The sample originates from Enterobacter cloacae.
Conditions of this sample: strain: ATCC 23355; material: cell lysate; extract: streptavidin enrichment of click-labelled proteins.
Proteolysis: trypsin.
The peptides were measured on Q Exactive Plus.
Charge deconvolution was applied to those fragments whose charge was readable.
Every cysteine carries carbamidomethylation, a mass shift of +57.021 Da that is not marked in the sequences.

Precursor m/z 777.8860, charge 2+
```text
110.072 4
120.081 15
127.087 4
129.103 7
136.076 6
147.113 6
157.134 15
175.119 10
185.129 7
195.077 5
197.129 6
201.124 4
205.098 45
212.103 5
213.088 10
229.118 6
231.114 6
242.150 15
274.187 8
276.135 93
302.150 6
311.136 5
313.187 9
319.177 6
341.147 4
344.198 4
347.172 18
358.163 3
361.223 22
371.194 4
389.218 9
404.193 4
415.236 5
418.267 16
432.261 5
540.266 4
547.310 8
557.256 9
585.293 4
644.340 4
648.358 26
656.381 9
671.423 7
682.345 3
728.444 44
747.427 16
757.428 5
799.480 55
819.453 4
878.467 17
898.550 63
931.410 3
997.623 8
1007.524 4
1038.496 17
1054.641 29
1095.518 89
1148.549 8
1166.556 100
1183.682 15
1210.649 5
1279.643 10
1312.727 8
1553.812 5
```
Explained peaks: y1 (147.113), y4 (418.267), y5 (547.310), y6 (648.358), y7 (747.427), y8 (878.467), y9 (1038.496), y10 (1095.518), y11 (1166.556), y12 (1279.643), b2 (205.098), b3 (276.135), b4 (389.218), y1-H2O (129.103), y11-H2O (1148.549), a4 (361.223), AI-CO internal (157.134), AI internal (185.129), VT internal (201.124), MV internal (231.114), GAI internal (242.150), GAIA internal (313.187), immonium F (120.081)
ID: FGAIAGCMVTEGTIK
Certainty: 99%
Modified residues: only the fixed ones; Molecular formula: C67H111N17O21S2; Precursor neutral mass: 1553.757 Da